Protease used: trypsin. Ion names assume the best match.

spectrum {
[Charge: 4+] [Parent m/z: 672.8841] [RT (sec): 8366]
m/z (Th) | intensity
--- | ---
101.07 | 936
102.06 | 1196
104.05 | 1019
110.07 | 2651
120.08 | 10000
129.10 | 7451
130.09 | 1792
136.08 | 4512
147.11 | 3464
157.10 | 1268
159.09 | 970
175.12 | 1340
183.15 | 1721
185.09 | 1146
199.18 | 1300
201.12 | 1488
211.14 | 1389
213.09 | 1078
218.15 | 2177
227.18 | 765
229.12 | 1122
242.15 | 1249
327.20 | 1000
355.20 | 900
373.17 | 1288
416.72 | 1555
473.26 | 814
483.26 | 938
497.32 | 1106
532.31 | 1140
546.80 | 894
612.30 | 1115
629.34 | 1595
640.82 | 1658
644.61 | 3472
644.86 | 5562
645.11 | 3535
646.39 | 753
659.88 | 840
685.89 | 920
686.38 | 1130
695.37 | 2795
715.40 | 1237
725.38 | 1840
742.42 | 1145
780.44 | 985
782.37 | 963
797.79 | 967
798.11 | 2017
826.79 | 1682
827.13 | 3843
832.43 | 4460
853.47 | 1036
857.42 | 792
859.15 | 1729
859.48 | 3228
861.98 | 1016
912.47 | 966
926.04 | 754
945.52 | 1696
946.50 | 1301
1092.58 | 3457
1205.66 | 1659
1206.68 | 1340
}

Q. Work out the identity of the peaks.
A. [(101.07, "Q immonium"), (102.06, "E immonium"), (110.07, "H immonium"), (120.08, "F immonium"), (129.10, "y1-H2O+"), (130.09, "y1-NH3+"), (136.08, "Y immonium"), (147.11, "y1+"), (157.10, "internal-PS-CO"), (183.15, "a2+"), (185.09, "internal-PS"), (199.18, "internal-II-CO"), (201.12, "y2-NH3+"), (211.14, "b2+"), (218.15, "y2+"), (227.18, "internal-II"), (242.15, "internal-LQ"), (327.20, "a4+"), (355.20, "b4+"), (416.72, "y7++"), (473.26, "y8++"), (483.26, "internal-PSGLQ"), (532.31, "y5+"), (546.80, "y9++"), (612.30, "internal-PSGLQE"), (644.61, "y22++++"), (644.86, "y22++++ iso1"), (645.11, "y22++++ iso2"), (659.88, "y11++"), (685.89, "b12++"), (686.38, "b12++ iso1"), (695.37, "y6+"), (715.40, "y12-NH3++"), (725.38, "b7+"), (742.42, "b13++"), (780.44, "y13++"), (797.79, "y20+++"), (826.79, "y21+++"), (827.13, "y21+++ iso1"), (832.43, "y7+"), (853.47, "y14-NH3++"), (859.15, "y22+++"), (859.48, "y22+++ iso1"), (861.98, "y14++"), (926.04, "y15++"), (945.52, "y8+"), (1092.58, "y9+"), (1205.66, "y10+")]

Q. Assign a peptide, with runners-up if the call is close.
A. IPSGLQELKYLQIIFLHYNSIAK (99%)